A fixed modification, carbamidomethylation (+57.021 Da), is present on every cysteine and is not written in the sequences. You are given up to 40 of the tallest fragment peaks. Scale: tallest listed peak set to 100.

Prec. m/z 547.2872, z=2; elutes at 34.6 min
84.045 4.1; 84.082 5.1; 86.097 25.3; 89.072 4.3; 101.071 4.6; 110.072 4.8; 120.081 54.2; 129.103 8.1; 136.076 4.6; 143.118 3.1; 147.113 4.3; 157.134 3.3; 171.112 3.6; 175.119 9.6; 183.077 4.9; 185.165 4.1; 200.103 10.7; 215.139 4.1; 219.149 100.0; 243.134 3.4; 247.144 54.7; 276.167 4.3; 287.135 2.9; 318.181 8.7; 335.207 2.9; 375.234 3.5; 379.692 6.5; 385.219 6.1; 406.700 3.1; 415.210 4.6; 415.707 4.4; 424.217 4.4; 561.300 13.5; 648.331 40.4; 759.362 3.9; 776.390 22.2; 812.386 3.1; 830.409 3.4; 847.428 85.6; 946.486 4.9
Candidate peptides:
* FVAQSGEVTR	99%
Modifications: none
Elemental formula: C47H76N14O16
Theoretical neutral mass: 1092.5564 Da
Mass error: +3.2 ppm
Matched intensity: 82%
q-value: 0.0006
Source protein: Nuclear pore protein (WBGene00304411, A0A8R1V4D7)
Species: Pristionchus pacificus
Order not shown by the fragments: F1-V2, G6-E7
Peak assignments:
y1 175.119
y2 276.167
y3 375.234
y5 561.300
y6 648.331
y7 776.390
y8 847.428
y8++ 424.217
b2 247.144
b3 318.181
y7-NH3 759.362
y7-H2O++ 379.692
y8-NH3 830.409
y8-H2O++ 415.210
y8-NH3++ 415.707
a2 219.149
internal VA-CO 143.118
internal VA 171.112
internal AQ 200.103
internal AQS 287.135
imm E-H2O 84.045
imm Q 101.071
imm F 120.081

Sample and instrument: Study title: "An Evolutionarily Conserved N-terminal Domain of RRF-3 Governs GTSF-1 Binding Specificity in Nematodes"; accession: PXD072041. The study's record names Caenorhabditis briggsae and Pristionchus pacificus. Recorded for this sample: material: whole animals (gravid adults); genotype: wild type; treatment: IgG control (rabbit IgG); time: adult; extract: immunoprecipitation. The digestion used trypsin. Spectra were recorded on Q Exactive Plus using HCD fragmentation.